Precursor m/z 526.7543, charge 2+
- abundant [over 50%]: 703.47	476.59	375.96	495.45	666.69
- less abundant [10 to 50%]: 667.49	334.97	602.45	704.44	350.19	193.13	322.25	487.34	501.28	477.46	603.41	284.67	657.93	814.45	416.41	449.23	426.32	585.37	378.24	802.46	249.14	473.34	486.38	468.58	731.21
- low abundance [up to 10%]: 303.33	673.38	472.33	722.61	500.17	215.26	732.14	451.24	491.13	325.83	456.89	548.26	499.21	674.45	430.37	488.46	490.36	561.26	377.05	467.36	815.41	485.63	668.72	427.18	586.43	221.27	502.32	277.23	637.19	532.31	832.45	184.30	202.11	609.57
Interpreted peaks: 193.13 a1 | 221.27 b1 | 303.33 y2 | 322.25 a2 | 350.19 b2 | 416.41 y3 | 451.24 b3 | 487.34 y4 | 488.46 y4 isotope | 548.26 b4-H2O | 585.37 y5-NH3 | 586.43 y5-NH3 isotope | 602.45 y5 | 603.41 y5 isotope | 637.19 b5 | 703.47 y6 | 704.44 y6 isotope | 814.45 y7-H2O | 832.45 y7
Candidate: [+57.0215]-YETDAIQR (very likely)
Intensity explained: 35%
Cleavages seen: 6 of 7
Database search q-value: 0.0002
Residues whose order the peaks leave open: Q7-R8

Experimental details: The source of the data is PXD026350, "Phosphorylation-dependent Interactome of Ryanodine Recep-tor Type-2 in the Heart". The sample was obtained from Mus musculus. The study maps proteins that bind the cardiac ryanodine receptor RyR2 in mouse ventricles and asks how phosphorylation at serine 2814 changes these interactions. Wild-type ventricular lysates were pulled down with anti-RyR2 antibody, IgG isotype control or beads only. Parallel anti-RyR2 pull-downs were done from wild-type, S2814A (non-phosphorylatable) and S2814D (phosphomimetic) knock-in mice. The sample: material: heart ventricle lysate; treatment: no antibody (beads only). Cleaved with trypsin. Fragmentation: CID; instrument: LTQ Orbitrap Discovery. Fragments were measured at unit resolution, so match them within 0.5 m/z.